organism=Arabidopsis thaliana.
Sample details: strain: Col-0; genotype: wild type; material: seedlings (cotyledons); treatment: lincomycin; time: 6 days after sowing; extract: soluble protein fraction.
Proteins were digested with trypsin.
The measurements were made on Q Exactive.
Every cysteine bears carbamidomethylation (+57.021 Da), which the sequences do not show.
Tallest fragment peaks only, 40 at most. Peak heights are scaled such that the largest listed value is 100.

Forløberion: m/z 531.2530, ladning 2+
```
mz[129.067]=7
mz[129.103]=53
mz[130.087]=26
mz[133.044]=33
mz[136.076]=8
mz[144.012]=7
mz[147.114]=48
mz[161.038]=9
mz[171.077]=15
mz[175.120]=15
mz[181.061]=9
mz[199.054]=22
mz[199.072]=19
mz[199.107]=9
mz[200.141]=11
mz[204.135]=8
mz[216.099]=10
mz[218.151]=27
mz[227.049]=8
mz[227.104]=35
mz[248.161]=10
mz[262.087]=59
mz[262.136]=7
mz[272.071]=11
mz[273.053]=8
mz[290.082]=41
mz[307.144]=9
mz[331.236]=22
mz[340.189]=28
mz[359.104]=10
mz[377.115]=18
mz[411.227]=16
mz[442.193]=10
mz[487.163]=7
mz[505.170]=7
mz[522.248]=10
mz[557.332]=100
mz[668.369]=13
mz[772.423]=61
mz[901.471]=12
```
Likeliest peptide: CESQPEIAK 99%
Molecular formula: C43H72N12O17S | Precursor error: +5.2 ppm | Intensity explained: 81% | Bond coverage: 7 of 8 | Order not shown by the fragments: P5-E6
Fragment assignments:
```
mz[129.067]=7 "?"
mz[129.103]=53 "y1-H2O+"
mz[130.087]=26 "y1-NH3+"
mz[133.044]=33 "a1+"
mz[136.076]=8 "?"
mz[144.012]=7 "?"
mz[147.114]=48 "y1+"
mz[161.038]=9 "?"
mz[171.077]=15 "?"
mz[175.120]=15 "?"
mz[181.061]=9 "?"
mz[199.054]=22 "?"
mz[199.072]=19 "?"
mz[199.107]=9 "internal PE-CO"
mz[200.141]=11 "y2-H2O+"
mz[204.135]=8 "?"
mz[216.099]=10 "internal SQ"
mz[218.151]=27 "y2+"
mz[227.049]=8 "?"
mz[227.104]=35 "internal PE"
mz[248.161]=10 "?"
mz[262.087]=59 "a2+"
mz[262.136]=7 "?"
mz[272.071]=11 "b2-H2O+"
mz[273.053]=8 "?"
mz[290.082]=41 "b2+"
mz[307.144]=9 "?"
mz[331.236]=22 "y3+"
mz[340.189]=28 "internal PEI"
mz[359.104]=10 "b3-H2O+"
mz[377.115]=18 "b3+"
mz[411.227]=16 "internal PEIA"
mz[442.193]=10 "internal ESQP"
mz[487.163]=7 "b4-H2O+"
mz[505.170]=7 "b4+"
mz[522.248]=10 "parent-H2O++"
mz[557.332]=100 "y5+"
mz[668.369]=13 "y6-NH3+"
mz[772.423]=61 "y7+"
mz[901.471]=12 "y8+"
```